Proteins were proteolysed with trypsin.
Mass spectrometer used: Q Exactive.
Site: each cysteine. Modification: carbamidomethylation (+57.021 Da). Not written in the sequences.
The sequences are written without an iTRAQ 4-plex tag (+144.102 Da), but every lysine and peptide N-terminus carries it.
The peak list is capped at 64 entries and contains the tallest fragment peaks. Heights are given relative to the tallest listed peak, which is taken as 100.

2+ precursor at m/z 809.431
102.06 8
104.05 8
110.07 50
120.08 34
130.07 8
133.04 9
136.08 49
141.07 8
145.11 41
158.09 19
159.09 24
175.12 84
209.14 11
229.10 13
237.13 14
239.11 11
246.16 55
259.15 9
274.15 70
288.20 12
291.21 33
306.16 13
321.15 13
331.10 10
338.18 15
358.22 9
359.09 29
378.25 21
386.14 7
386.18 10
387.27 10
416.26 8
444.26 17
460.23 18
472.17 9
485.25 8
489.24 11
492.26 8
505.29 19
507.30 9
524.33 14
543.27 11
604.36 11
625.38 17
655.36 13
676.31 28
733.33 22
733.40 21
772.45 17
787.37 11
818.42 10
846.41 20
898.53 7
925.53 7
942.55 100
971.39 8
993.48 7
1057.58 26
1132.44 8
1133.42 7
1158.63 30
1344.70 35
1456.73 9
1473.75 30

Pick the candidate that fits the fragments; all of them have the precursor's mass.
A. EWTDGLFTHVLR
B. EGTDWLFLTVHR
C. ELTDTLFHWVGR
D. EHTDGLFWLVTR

Chosen: A (EWTDGLFTHVLR).

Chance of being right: 0.99
Identified fragments: 102.06 -> imm E, 110.07 -> imm H, 120.08 -> imm F, 145.11 -> tag ion, 158.09 -> y1-NH3, 159.09 -> imm W, 175.12 -> y1, 209.14 -> int HV-CO, 237.13 -> int HV, 239.11 -> int TH, 246.16 -> a1, 274.15 -> b1, 288.20 -> y2, 338.18 -> int THV, 386.18 -> int FTH, 387.27 -> y3, 460.23 -> b2, 485.25 -> int FTHV, 507.30 -> y4-NH3, 524.33 -> y4, 543.27 -> b3-H2O, 625.38 -> y5, 676.31 -> b4, 733.33 -> b5, 772.45 -> y6, 818.42 -> a6, 846.41 -> b6, 925.53 -> y8-NH3, 942.55 -> y8, 993.48 -> b7, 1057.58 -> y9, 1158.63 -> y10, 1344.70 -> y11